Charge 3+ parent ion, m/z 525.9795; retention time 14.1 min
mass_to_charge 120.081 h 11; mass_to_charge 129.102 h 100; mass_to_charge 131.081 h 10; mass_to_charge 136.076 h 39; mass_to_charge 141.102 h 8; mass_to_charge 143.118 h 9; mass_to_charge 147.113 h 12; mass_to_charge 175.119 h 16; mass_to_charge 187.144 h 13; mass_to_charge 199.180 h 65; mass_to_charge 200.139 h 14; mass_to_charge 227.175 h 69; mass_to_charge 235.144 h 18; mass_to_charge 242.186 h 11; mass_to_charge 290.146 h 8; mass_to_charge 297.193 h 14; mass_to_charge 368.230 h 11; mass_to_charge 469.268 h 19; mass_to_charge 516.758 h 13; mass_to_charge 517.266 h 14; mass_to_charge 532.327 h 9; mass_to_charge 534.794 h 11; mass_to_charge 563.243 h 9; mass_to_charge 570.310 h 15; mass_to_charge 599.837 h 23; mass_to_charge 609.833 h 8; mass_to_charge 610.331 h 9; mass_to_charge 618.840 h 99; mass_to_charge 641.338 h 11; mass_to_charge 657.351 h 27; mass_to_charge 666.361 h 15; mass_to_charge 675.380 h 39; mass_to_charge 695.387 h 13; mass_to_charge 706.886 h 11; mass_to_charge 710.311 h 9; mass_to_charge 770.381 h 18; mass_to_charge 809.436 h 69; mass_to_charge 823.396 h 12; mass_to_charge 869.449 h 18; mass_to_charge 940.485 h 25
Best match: ILIPAKAVEAAQSHK - very high
Modified residues: none | Elemental formula: C71H122N20O20 | Calculated mass: 1574.9144 Da | Mass error: +1.4 ppm | Matched intensity: 57% | Bonds covered: 8 of 14 | Protein match: Alanine aminotransferase 2 (Gpt2, Q8BGT5) | Precursor neutral mass: 1574.917 Da
Peak assignments: 147.11 (y(1)), 641.34 (y(6)), 770.38 (y(7)), 869.45 (y(8)), 940.49 (y(9)), 534.79 (y(10)++), 618.84 (y(12)++), 675.38 (y(13)++), 227.18 (b(2)), 129.10 (y(1)-H2O), 609.83 (y(12)-H2O++), 610.33 (y(12)-NH3++), 199.18 (a(2)), 200.14 (AK internal), 297.19 (PAK internal), 368.23 (PAKA internal)

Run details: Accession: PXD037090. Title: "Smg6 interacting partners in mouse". Derived from Mus musculus. Digestion enzyme: trypsin. Acquisition: HCD on LTQ Orbitrap Elite.